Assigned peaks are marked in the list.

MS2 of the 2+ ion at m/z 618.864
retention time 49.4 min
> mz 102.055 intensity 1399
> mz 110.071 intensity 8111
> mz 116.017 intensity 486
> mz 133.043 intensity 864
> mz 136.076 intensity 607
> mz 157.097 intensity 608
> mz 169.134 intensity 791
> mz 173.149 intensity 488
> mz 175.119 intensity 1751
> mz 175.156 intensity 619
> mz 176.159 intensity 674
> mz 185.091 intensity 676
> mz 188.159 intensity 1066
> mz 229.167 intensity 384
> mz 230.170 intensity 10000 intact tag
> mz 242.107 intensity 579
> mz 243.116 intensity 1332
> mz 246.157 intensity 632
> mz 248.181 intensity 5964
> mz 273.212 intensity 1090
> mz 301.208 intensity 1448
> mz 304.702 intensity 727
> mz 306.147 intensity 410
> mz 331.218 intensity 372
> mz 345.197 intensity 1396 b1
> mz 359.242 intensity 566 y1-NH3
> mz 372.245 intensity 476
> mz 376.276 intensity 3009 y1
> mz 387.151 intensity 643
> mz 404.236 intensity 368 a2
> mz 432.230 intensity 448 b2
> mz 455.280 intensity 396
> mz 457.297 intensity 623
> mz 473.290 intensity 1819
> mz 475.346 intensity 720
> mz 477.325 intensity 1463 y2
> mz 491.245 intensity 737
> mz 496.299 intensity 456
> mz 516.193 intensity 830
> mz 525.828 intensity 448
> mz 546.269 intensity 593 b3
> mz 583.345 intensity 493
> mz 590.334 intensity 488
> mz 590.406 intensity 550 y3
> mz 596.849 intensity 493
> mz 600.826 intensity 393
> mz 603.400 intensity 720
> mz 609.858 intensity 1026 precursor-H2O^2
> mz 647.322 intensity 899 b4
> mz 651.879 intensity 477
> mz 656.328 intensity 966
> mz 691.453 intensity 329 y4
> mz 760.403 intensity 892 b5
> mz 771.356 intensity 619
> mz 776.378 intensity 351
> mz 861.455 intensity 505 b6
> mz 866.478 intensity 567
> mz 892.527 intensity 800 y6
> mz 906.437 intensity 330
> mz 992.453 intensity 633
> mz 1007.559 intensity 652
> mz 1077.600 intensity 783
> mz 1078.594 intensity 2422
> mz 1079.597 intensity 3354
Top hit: [TMT6plex]-DSNTLTK[TMT6plex]
Confidence in the match: confident
Chemical formula: C47[13C]8H95N11[15N]2O18
Calculated mass: 1235.7127 Da
Share of listed intensity explained: 31%
Cleavages seen: 6 of 6
Protein: Fibrinogen alpha chain (FGA, P02672)
Taxon: Bos taurus
Precursor neutral mass: 1235.713 Da
Stretches of unproven order: none

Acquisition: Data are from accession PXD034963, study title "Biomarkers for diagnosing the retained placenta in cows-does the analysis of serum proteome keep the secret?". Derived from Bos taurus. The study asked whether the serum proteome of dairy cows reveals biomarkers of retained placenta. Serum collected 12-24 h after calving from 9 cows with retained placenta and 6 with physiologic puerperium was compared by TMT-labelled LC-MS/MS, with each run holding five samples plus a pooled internal standard. Conditions of this sample: material: serum; time: 12-24 h after calving; mixed groups: retained placenta and physiologic puerperium samples plus pooled internal standard. Protease for the digest: trypsin. The data come from Q Exactive.